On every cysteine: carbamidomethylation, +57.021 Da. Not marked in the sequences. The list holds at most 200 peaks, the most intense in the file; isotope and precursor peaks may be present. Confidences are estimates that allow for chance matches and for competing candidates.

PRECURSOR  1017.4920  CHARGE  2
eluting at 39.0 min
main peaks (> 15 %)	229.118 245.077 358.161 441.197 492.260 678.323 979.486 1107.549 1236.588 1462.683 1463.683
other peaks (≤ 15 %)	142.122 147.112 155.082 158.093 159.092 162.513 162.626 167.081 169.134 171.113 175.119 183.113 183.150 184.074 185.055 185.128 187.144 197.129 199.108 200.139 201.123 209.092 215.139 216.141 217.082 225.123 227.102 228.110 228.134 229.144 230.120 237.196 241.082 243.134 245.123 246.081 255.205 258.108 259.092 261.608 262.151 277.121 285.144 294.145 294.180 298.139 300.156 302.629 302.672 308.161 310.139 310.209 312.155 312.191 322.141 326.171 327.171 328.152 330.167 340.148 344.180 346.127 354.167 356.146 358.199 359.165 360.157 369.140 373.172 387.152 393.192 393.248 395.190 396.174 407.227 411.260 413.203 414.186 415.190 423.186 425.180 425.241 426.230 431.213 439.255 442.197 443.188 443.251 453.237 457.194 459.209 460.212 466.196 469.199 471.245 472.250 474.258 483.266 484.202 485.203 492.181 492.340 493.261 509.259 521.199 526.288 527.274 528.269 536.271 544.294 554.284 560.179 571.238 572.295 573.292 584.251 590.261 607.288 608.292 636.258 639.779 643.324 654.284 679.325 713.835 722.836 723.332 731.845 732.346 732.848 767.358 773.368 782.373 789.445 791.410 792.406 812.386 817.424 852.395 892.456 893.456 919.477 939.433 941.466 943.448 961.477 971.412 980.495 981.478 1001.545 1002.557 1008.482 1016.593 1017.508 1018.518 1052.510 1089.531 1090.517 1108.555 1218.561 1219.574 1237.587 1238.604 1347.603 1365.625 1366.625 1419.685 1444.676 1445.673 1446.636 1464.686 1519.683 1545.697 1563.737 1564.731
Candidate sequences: {"LDELTPEEQSTLADVMSR": "99%"}
Modifications: none; Chemical formula: C84H140N22O34S; Precursor mass error: +3.5 ppm; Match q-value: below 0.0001; From protein: Galactose-1-phosphate uridylyltransferase (EmuJ_000689300, A0A068Y818); Residues: 271-288; Taxon: Echinococcus multilocularis; Measured neutral mass: 2032.969 Da; Residues whose order the peaks leave open: L1-D2
Marked peaks:
| m/z | ion |
|---|---|
| 158.093 | y1-NH3 |
| 171.113 | int TP-CO |
| 175.119 | y1 |
| 185.128 | int LA |
| 187.144 | int LT-CO |
| 197.129 | int LT-H2O |
| 199.108 | int TP |
| 201.123 | a2 |
| 209.092 | int PE-H2O |
| 215.139 | int LT |
| 216.141 | int LT M+1 |
| 217.082 | int DE-CO |
| 225.123 | int EL-H2O |
| 227.102 | int PE |
| 229.118 | b2 |
| 230.120 | b2 M+1 |
| 241.082 | int EE-H2O |
| 243.134 | int EL |
| 245.077 | int DE |
| 245.123 | y2-NH3 |
| 246.081 | int DE M+1 |
| 258.108 | int EQ |
| 259.092 | int EE |
| 262.151 | y2 |
| 294.180 | int LTP-H2O |
| 300.156 | int LAD |
| 310.139 | int TPE-H2O |
| 312.191 | int LTP |
| 326.171 | int ELT-H2O |
| 327.171 | int ELT-H2O M+1 |
| 328.152 | int TPE |
| 330.167 | a3 |
| 340.148 | b3-H2O |
| 344.180 | int ELT |
| 356.146 | int PEE |
| 358.161 | b3 |
| 359.165 | b3 M+1 |
| 369.140 | int EEQ-H2O |
| 387.152 | int EEQ |
| 393.192 | y3 |
| 443.251 | a4 |
| 453.237 | b4-H2O |
| 457.194 | int TPEE |
| 459.209 | int DELT |
| 460.212 | int DELT M+1 |
| 471.245 | b4 |
| 472.250 | b4 M+1 |
| 484.202 | int PEEQ |
| 485.203 | int PEEQ M+1 |
| 492.260 | y4 |
| 493.261 | y4 M+1 |
| 544.294 | a5 |
| 571.238 | int PEEQS |
| 572.295 | b5 |
| 590.261 | y5-NH3 |
| 607.288 | y5 |
| 608.292 | y5 M+1 |
| 678.323 | y6 |
| 679.325 | y6 M+1 |
| 722.836 | y13-H2O++ |
| 723.332 | y13-H2O++ M+1 |
| 731.845 | y13++ |
| 732.346 | y13++ M+1 |
| 732.848 | y13++ M+2 |
| 773.368 | y14-H2O++ |
| 782.373 | y14++ |
| 791.410 | y7 |
| 892.456 | y8 |
| 893.456 | y8 M+1 |
| 961.477 | y9-H2O |
| 979.486 | y9 |
| 980.495 | y9 M+1 |
| 1008.482 | precursor-H2O++ |
| 1089.531 | y10-H2O |
| 1090.517 | y10-NH3 |
| 1107.549 | y10 |
| 1108.555 | y10 M+1 |
| 1236.588 | y11 |
| 1237.587 | y11 M+1 |
| 1365.625 | y12 |
| 1366.625 | y12 M+1 |
| 1444.676 | y13-H2O |
| 1445.673 | y13-H2O M+1 |
| 1462.683 | y13 |
| 1463.683 | y13 M+1 |
| 1464.686 | y13 M+2 |
| 1563.737 | y14 |
| 1564.731 | y14 M+1 |

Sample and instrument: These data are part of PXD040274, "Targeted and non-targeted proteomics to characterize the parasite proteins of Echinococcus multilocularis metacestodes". The sample analysed here came from Echinococcus multilocularis. Conditions of this sample: material: metacestode vesicle tissue; method: nanoLC C18, Q Exactive, data-dependent label-free. Digested with trypsin. Fragmentation was carried out by HCD.